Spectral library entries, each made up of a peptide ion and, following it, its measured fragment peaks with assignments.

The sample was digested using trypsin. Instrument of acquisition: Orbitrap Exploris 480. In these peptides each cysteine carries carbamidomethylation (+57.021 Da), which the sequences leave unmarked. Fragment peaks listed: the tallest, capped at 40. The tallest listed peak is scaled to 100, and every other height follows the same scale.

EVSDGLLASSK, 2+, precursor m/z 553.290
(877.4621;67) y9+
(859.4465;8) y9-H2O+
(790.4301;17) y8+
(675.4036;34) y7+
(644.3165;4)
(618.3826;6) y6+
(583.2722;4) b6-H2O+
(505.2978;37) y5+
(470.1871;13) b5-H2O+
(452.1780;4)
(392.2141;33) y4+
(374.2079;4)
(373.1733;7) SDGL internal
(355.1626;4)
(345.1779;5)
(341.2198;4)
(327.1664;7)
(321.1769;31) y3+
(298.1400;9) b3-H2O+
(286.1387;5) DGL internal
(284.1973;4) GLL internal
(260.0876;19) SDG internal
(234.1447;12) y2+
(229.1181;13) b2+
(226.2422;3)
(211.1078;16) b2-H2O+
(203.0663;9) SD internal
(201.1233;100) a2+
(189.0869;68)
(183.1127;51)
(175.0713;6) SS internal
(157.0603;5) SS-H2O internal
(156.1012;5)
(147.1129;12) y1+
(136.0755;5)
(130.0863;5) y1-NH3+
(129.1022;17) y1-H2O+
(120.0808;13)
(110.0712;7)
(102.0550;11) a1+
Reliability: high

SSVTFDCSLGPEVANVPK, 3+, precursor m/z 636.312
(1023.5854;13) y10+
(910.4979;74) y9+
(866.3377;10) b8-H2O+
(853.4753;54) y8+
(756.4269;35) y7+
(667.3426;17)
(650.3163;19)
(627.3837;44) y6+
(610.3196;27) PEVANV internal
(582.3250;9)
(528.3139;36) y5+
(511.2491;18) PEVAN internal
(457.2779;12) y4+
(455.7534;10) y9++
(427.2426;63) y8++
(388.1666;8)
(375.1884;21) b4+
(364.1479;14) TFD internal
(357.1801;13) b4-H2O+
(326.1711;13) PEV internal
(285.1563;11) VAN internal
(284.1245;17) GPE internal
(263.1028;10) FD internal
(256.1295;35) b3-H2O+
(249.1234;9) TF internal
(244.1655;100) y2+
(227.1028;27) PE internal
(226.1550;12) y2-H2O+
(221.1277;15) TF-CO internal
(201.1229;13) VT internal
(199.1077;14) PE-CO internal
(175.0713;29) b2+
(173.1278;12) VT-CO internal
(155.0817;20) GP internal
(147.1126;14) y1+
(147.0765;20) a2+
(133.0428;14) immonium C(cam)
(129.1023;20) y1-H2O+
(127.0866;20) GP-CO internal
(120.0808;21) immonium F
Reliability: high

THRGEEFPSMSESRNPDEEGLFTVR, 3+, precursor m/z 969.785
(1389.5800;19)
(1388.6019;22) b12+
(1327.6167;16)
(1309.0764;14) b23-NH3++
(1276.6093;18) y11+
(1257.5649;40) y22++ isotope
(1257.0663;24) y22++
(1194.0211;18)
(1193.5391;18) b21++
(1164.5317;20)
(1162.5649;34) y10+
(1137.4862;21)
(1108.9606;20)
(1108.4756;18) b19++
(1100.5026;20)
(1099.5189;21) y19++
(1044.4546;19)
(1025.9767;21) y18++
(979.4248;80) b17++
(964.1100;100) parent-NH3+++
(963.7795;36) parent-H2O+++
(958.4272;16)
(956.4280;28)
(955.1076;56)
(952.4451;14)
(950.4891;64) y8+
(873.3849;23) b15++
(859.3892;14)
(857.3982;18) b7+
(821.4564;16) y7+
(816.3633;20) b14++
(760.3787;59) y13++
(710.3217;22) b6+
(692.4095;22) y6+
(395.2153;17) b3+
(239.1121;22) b2+
(175.1186;59) y1+
(171.0760;16)
(155.0815;14)
(120.0802;19) immonium F
Reliability: high